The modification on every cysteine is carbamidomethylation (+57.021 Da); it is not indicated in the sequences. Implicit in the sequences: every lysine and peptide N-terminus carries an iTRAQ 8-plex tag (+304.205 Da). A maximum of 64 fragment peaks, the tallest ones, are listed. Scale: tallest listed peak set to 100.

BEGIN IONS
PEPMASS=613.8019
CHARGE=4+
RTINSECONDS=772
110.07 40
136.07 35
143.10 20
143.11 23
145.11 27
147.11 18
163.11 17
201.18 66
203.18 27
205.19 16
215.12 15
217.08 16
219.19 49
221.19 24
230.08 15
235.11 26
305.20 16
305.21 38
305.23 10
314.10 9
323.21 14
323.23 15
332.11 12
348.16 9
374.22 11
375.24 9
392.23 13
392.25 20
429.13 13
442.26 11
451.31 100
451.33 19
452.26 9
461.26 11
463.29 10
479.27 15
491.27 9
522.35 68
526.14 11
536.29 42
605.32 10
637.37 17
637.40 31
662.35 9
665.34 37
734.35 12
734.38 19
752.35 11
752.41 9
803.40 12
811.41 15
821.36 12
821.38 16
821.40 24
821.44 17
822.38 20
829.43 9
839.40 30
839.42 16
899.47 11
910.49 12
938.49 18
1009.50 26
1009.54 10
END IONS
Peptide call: SSGESSVAVDNSEDFDAK
Confidence: 0.99
Also possible: none in contention
Molecular formula: C88[13C]14H162N26[15N]2O41 | Precursor mass error: -3.2 ppm | Share of listed intensity explained: 38% | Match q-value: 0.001 | Species: Arachis hypogaea | Neutral mass: 2451.178 Da | Specificity: one end was not made by the enzyme | Order taken from the database: V9-E13, D14-F15
Explained peaks:
  451.31 y1
  522.35 y2
  637.37 y3
  899.47 y5
  392.25 b1
  479.27 b2
  536.29 b3
  665.34 b4
  752.35 b5
  839.40 b6
  938.49 b7
  1009.50 b8
  461.26 b2-H2O
  734.38 b5-H2O
  821.40 b6-H2O
  811.41 a6
  305.21 whole tag

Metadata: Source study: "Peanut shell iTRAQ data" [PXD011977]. Species: Arachis hypogaea. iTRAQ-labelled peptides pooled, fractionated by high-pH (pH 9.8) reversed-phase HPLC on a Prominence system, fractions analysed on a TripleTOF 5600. The protease used was trypsin. The mass spectrometer was TripleTOF 5600.